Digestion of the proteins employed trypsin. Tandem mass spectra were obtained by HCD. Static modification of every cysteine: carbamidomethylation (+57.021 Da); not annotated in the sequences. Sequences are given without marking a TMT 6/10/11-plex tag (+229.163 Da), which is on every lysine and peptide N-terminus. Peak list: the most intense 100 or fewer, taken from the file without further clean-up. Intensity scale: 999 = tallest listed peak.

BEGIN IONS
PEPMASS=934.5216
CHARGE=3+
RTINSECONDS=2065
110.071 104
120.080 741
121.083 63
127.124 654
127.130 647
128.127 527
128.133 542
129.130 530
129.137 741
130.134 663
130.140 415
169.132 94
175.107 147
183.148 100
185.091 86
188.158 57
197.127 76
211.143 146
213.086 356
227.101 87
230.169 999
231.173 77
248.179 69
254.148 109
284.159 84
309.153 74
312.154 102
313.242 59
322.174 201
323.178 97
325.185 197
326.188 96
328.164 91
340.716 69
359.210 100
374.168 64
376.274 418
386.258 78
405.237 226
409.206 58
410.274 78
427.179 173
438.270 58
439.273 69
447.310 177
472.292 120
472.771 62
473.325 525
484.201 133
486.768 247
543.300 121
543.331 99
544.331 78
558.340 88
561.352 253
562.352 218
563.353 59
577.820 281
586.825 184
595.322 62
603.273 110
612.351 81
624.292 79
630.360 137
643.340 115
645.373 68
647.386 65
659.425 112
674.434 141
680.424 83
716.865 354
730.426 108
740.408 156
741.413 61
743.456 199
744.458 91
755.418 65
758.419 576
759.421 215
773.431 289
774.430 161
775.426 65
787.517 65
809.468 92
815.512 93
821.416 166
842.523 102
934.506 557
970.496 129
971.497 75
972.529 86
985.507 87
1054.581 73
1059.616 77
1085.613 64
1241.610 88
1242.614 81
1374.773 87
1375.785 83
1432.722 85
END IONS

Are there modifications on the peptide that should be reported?
No reportable modification.

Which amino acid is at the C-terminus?
Lysine (K).

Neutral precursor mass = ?
From (m/z − 1.00728) × 3 we get 2800.543 Da.

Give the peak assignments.
376.274: y1 +K; 473.325: y2 +P; 659.425: y4 +SV; 815.512: y6 +GV; 680.424: b4; 340.716: b4++; 809.468: b5 +E; 405.237: b5++; 972.529: b6 +Y; 486.768: b6++; 1085.613: b7 +L; 586.825: b8++ +S; 1432.722: b10 +ME; 716.865: b10++; 577.820: b8-H2O++; 643.340: b9-H2O++; 985.507: b15-NH3++; 284.159: internal-SVP; 110.071: immonium H; 230.169: cleaved tag; 127.124: reporter ion; 127.130: reporter ion; 128.127: reporter ion; 128.133: reporter ion; 129.130: reporter ion; 129.137: reporter ion; 130.134: reporter ion; 130.140: reporter ion; 231.173: cleaved tag isotope

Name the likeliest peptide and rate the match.
LSLHEYLSMELLQEAGVSVPK (90%)